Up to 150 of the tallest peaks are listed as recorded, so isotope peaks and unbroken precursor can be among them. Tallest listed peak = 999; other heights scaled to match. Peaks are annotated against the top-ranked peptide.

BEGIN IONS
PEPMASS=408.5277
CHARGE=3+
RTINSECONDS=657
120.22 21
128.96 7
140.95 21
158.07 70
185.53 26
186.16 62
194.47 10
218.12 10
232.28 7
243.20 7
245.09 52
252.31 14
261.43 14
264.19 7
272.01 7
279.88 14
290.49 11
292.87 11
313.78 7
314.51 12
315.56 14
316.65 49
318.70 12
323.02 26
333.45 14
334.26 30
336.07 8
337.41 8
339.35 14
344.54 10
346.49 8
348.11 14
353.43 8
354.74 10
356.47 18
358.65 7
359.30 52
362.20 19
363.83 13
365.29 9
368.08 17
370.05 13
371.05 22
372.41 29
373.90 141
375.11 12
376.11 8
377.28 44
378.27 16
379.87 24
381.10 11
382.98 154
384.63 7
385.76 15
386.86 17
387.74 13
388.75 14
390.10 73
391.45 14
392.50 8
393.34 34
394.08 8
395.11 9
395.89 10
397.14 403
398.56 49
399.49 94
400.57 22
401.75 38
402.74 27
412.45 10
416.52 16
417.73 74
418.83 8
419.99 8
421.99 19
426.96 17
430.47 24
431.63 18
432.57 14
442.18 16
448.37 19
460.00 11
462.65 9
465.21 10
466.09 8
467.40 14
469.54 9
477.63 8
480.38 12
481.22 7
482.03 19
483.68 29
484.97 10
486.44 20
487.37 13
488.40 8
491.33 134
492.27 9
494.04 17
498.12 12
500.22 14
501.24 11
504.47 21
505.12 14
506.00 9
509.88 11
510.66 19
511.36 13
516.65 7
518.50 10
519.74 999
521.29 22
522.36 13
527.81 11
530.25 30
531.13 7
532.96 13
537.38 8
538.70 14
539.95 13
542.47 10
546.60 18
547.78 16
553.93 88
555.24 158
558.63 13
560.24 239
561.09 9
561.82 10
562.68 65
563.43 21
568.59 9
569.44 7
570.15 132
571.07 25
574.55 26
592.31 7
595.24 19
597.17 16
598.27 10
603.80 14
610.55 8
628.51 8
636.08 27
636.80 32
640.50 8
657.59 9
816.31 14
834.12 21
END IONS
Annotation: 120.22 is immonium F; 158.07 is a2; 186.16 is b2; 316.65 is y5(2+); 373.90 is y6(2+) or y3; 390.10 is b4; 417.73 is y7(2+); 491.33 is y8(2+); 519.74 is y9(2+); 555.24 is y10(2+)
First choice: NAGFSDEERAK
Confidence in the match: near certain
Molecular formula: C50H78N16O20
Theoretical neutral mass: 1222.5578 Da
Intensity explained: 36%
Backbone bonds with an ion: 5 of 10
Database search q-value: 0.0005
Protein match: Exodeoxyribonuclease-3 (C8U37_1055, A0A2T5IMR9)
Taxon: Trichococcus patagoniensis
Order not shown by the fragments: S5-D6, E7-K11

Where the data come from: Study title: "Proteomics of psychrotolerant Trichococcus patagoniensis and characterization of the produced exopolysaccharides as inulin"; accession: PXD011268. This sample is of Trichococcus patagoniensis origin. Sample conditions: strain: DSM 18806T; material: cells; treatment: growth at 30 °C; extract: French press lysate, in-gel tryptic digest; fraction: gel slice c. The protease used was trypsin. MS instrument: LTQ Orbitrap | fragmentation: CID. MS2 resolution: low (0.5 m/z tolerance).